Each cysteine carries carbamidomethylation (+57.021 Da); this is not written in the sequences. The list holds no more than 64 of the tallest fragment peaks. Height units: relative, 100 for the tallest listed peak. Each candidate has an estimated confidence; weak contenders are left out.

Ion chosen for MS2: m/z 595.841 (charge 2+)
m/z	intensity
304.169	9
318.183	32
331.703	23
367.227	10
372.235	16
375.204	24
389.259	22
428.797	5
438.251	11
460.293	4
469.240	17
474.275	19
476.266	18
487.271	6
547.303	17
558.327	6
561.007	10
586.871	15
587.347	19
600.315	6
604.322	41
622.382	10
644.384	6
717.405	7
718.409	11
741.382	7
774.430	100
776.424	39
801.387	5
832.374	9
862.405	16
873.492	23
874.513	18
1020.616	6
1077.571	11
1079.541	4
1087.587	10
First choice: IGFVGLGAMGLR (0.99)
Elemental formula: C54H91N15O13S
Calculated monoisotopic mass: 1189.6641 Da
Explained intensity: 48%
Protein's organism: Chlamydomonas reinhardtii
Residues whose order the peaks leave open: G2-F3, M9-R12
Labelled peaks:
304.169	9	?
318.183	32	b3
331.703	23	?
367.227	10	?
372.235	16	?
375.204	24	?
389.259	22	?
428.797	5	?
438.251	11	?
460.293	4	?
469.240	17	?
474.275	19	b5
476.266	18	y4
487.271	6	?
547.303	17	y5
558.327	6	?
561.007	10	?
586.871	15	?
587.347	19	b6
600.315	6	?
604.322	41	y6
622.382	10	?
644.384	6	b7
717.405	7	y7
718.409	11	?
741.382	7	?
774.430	100	y8
776.424	39	?
801.387	5	?
832.374	9	?
862.405	16	?
873.492	23	y9
874.513	18	?
1020.616	6	?
1077.571	11	y11
1079.541	4	?
1087.587	10	?

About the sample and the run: Cleaved with trypsin. Source instrument: Q Exactive.